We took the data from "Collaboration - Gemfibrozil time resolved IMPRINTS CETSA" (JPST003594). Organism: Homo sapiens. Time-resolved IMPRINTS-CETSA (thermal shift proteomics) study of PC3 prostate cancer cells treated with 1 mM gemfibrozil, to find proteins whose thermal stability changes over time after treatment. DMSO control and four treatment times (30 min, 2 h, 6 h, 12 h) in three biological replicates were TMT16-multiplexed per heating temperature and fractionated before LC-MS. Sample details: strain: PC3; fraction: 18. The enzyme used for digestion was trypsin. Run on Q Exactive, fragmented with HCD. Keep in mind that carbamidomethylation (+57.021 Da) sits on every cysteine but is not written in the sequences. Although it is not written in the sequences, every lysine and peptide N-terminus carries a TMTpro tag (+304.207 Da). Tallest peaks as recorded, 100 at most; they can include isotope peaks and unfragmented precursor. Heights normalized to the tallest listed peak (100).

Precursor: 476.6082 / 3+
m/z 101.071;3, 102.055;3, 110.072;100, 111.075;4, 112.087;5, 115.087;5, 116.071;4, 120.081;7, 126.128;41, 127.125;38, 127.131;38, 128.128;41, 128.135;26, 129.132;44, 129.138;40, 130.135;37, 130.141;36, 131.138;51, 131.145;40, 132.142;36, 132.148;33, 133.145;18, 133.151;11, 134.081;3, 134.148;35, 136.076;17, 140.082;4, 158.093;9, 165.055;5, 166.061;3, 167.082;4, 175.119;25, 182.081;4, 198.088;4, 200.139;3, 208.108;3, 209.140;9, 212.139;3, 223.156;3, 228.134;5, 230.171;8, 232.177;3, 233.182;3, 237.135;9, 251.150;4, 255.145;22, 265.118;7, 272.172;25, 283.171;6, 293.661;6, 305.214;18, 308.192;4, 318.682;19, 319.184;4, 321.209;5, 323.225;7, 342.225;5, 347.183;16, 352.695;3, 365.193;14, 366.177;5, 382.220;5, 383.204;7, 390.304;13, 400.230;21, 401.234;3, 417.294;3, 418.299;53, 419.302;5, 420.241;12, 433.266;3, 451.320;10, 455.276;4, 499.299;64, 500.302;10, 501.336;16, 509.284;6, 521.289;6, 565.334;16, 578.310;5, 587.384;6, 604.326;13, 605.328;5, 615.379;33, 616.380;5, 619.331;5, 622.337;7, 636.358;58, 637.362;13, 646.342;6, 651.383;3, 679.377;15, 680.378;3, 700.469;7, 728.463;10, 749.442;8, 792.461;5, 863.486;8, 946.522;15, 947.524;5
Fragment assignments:
ion	m/z
Imm-H	110.072
y4	499.299
y5	636.358
b1	418.299
tag reporter	131.138
tag reporter	129.132
tag reporter	126.128
tag reporter	128.128
tag reporter	131.145
tag reporter	129.138
tag reporter	127.125
tag reporter	127.131
tag reporter	130.135
tag reporter	132.142
tag reporter	130.141
tag reporter	134.148
b3-CH4SO	615.379
tag reporter	132.148
tag reporter	128.135
y1	175.119
y2	272.172
y2-NH3	255.145
y3	400.230
y5++	318.682
intact tag	305.214
tag reporter	133.145
b2-CH4SO	501.336
b2	565.334
y8-CH4SO	946.522
b3	679.377
int NIH	365.193
a1	390.304
y5 isotope	637.362
tag reporter	133.151
b4-CH4SO	728.463
y4 isotope	500.302
int HV	237.135
int HV-CO	209.140
y1-NH3	158.093
y7	863.486
y6	749.442
y3-NH3	383.204
Imm-R-NH3	112.087
b1 isotope	419.302
b3-CH4SO isotope	616.380
int NI	228.134
y3-H2O	382.220
y8-CH4SO isotope	947.524
y5-NH3	619.331
b4	792.461
Imm-H isotope	111.075
int IH	251.150
y5++ isotope	319.184
parent-CH4SO+++	455.276
Imm-Q	101.071
b3 isotope	680.378
a3	651.383
int IH-CO	223.156
int NI-CO	200.139
y3 isotope	401.234
Best hit: LM(ox)NIHVQPR - 99%
Elemental formula: C56[13C]7H107N17[15N]2O16S
Calculated mass: 1426.8039 Da
Precursor mass error: -0.8 ppm
Explained intensity: 84%
Cleavages seen: 8 of 8
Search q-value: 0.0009
Precursor neutral mass: 1426.803 Da